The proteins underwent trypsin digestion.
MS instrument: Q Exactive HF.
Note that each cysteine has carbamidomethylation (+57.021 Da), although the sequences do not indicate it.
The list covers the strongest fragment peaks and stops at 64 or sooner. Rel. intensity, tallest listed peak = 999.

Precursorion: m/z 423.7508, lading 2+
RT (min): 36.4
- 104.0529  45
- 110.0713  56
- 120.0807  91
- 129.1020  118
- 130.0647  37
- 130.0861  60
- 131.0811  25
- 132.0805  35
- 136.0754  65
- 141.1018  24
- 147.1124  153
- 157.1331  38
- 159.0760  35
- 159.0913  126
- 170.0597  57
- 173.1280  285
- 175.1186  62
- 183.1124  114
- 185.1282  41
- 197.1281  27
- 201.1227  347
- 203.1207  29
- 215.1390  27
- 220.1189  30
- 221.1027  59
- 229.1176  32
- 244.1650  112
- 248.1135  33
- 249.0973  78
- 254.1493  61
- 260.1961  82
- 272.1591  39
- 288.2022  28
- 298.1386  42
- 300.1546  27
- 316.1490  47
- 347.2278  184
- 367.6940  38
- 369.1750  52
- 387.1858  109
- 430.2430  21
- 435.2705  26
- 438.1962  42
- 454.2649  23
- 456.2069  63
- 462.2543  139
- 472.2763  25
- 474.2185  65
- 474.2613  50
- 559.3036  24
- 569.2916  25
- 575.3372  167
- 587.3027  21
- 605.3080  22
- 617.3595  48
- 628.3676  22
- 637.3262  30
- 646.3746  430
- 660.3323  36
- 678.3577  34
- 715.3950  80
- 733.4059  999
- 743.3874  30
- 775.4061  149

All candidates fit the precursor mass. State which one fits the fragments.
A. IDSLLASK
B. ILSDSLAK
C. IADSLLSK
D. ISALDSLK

D
Matched b and y ions stand at 4 for A, 2 for B, 6 for C and 10 for D.

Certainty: 0.99
Fragment assignments: 147.1124: y1, 260.1961: y2, 347.2278: y3, 462.2543: y4, 575.3372: y5, 646.3746: y6, 733.4059: y7, 201.1227: b2, 272.1591: b3, 587.3027: b6, 129.1020: y1-H2O, 130.0861: y1-NH3, 628.3676: y6-H2O, 715.3950: y7-H2O, 183.1124: b2-H2O, 254.1493: b3-H2O, 569.2916: b6-H2O, 173.1280: a2, 244.1650: a3, 559.3036: a6, 131.0811: int(SA-CO), 157.1331: int(AL-CO), 159.0760: int(SA), 185.1282: int(AL), 229.1176: int(LD), 298.1386: int(LDS-H2O), 300.1546: int(ALD), 316.1490: int(LDS), 387.1858: int(SALD)